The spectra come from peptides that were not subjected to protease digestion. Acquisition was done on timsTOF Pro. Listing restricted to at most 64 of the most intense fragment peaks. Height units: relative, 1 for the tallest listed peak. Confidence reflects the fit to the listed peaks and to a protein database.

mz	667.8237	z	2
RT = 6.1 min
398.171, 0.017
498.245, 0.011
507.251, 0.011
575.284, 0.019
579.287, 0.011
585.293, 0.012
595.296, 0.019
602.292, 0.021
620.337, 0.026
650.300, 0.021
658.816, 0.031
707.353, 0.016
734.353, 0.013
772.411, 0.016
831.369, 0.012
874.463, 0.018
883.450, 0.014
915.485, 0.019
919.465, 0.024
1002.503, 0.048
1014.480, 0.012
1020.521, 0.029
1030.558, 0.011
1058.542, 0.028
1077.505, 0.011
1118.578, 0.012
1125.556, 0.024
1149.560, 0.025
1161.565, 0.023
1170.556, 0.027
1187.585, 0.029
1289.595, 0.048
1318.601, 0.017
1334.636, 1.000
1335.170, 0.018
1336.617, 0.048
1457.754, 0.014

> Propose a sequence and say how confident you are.
* GQETGKKETVEE (prob. 99%)

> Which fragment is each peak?
575.28 y10++, 585.29 b11-H2O++, 658.82 prec-H2O++, 734.35 y6, 919.47 y8, 1002.50 y9-H2O, 1020.52 y9, 1058.54 b10, 1149.56 y10, 1170.56 b11-NH3, 1187.59 b11, 1334.64 prec

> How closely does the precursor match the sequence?
Calculation gives m/z 667.8253, hence an error of -2.5 ppm.

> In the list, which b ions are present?
b10 and b11.

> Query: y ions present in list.
y6, y8, y9 and y10.

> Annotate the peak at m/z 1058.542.
Peak at m/z 1058.542, assigned b10: the first 10 residues (GQETGKKETV), charge 1+.